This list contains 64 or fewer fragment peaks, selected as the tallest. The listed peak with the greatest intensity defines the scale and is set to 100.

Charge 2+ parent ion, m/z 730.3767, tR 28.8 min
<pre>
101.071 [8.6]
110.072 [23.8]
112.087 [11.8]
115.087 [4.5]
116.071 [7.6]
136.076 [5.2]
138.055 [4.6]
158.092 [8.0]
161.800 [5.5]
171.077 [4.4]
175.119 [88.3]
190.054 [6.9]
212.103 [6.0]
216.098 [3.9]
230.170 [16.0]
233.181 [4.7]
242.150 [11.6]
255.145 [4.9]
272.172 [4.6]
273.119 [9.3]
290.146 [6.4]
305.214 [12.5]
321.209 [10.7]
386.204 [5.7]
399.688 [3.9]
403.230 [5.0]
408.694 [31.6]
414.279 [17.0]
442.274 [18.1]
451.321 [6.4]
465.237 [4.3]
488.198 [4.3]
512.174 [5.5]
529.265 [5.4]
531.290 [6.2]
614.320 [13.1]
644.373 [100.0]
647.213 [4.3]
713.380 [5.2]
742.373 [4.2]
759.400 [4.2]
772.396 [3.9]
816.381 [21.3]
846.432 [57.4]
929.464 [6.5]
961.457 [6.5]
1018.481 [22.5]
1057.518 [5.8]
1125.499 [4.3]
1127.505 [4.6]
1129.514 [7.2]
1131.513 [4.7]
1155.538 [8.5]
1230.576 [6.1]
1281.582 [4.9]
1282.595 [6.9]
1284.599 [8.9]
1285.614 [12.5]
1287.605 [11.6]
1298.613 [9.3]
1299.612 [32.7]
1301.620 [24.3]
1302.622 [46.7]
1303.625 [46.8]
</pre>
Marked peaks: 101.07 [immonium Q] | 110.07 [immonium H] | 112.09 [immonium R-NH3] | 158.09 [y1-NH3+] | 175.12 [y1+] | 242.15 [internal LQ] | 273.12 [y2-NH3+] | 290.15 [y2+] | 305.21 [whole tag] | 386.20 [y3-NH3+] | 399.69 [b5-H2O++] | 403.23 [y3+] | 408.69 [b5++] | 414.28 [a1+] | 442.27 [b1+] | 465.24 [b6++] | 529.27 [b7++] | 531.29 [y4+] | 614.32 [b3+] | 644.37 [y5+] | 742.37 [y6-NH3+] | 759.40 [y6+] | 816.38 [b5+] | 846.43 [y7+] | 929.46 [b6+] | 961.46 [y8+] | 1018.48 [y9+] | 1057.52 [b7+]
Potential peptides:
1. [TMTpro]-HGDSDLQLDR: near certain
Mods: a TMTpro tag on the N-terminus | Elemental formula: C54[13C]7H99N17[15N]2O22 | Theoretical neutral mass: 1458.7388 Da | Error: +0.1 ppm | Explained intensity: 59% | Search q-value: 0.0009 | Protein: Tubulin beta chain (TUBB, P07437) | Residues: 37-46 | Protein's organism: Homo sapiens | Cleavage: one end was not made by the enzyme | Order not fixed by the main ion series: none

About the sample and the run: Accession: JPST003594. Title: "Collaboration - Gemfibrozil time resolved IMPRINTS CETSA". The origin of the sample is Homo sapiens. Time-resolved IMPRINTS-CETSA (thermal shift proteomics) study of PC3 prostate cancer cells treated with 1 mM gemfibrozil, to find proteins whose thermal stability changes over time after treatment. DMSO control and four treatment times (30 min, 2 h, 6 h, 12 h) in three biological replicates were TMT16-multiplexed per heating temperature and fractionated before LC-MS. The sample: strain: PC3; fraction: 18. The proteins underwent trypsin digestion. Spectra from Q Exactive, fragmentation method HCD.